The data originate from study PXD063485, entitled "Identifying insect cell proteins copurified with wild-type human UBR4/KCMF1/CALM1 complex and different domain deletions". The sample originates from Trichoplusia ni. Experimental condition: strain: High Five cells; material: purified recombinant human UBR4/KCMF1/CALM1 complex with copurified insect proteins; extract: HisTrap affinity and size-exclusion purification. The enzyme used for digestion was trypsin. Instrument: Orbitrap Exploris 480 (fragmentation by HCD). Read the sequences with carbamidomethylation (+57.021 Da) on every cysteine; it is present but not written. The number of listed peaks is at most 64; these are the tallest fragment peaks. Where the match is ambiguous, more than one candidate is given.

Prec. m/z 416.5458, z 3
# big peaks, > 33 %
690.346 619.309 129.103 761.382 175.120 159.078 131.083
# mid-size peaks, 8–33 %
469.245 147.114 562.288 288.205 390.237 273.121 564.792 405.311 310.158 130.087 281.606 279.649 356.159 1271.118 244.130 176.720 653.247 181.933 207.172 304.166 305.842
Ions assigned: y1-H2O (129.103), y1-NH3 (130.087), a2 (131.083), y1 (147.114), b2 (159.078), y2-H2O (244.130), b4 (273.121), y6 2+ (310.158), b5-H2O (356.159), y3 (390.237), b6-H2O (469.245), y5 (562.288), y13-H2O 2+ (564.792), y6 (619.309), y7 (690.346), y8 (761.382)
Plausible peptides:
  TGGGTLAAGGDKDK, 99%
Modifications: none | Precursor error: +0.2 ppm | Bonds covered: 8 of 13 | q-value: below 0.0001 | Species: Trichoplusia ni | Measured neutral mass: 1246.616 Da | Order not shown by the fragments: T1-G2, T5-L6, G10-D11, K12-D13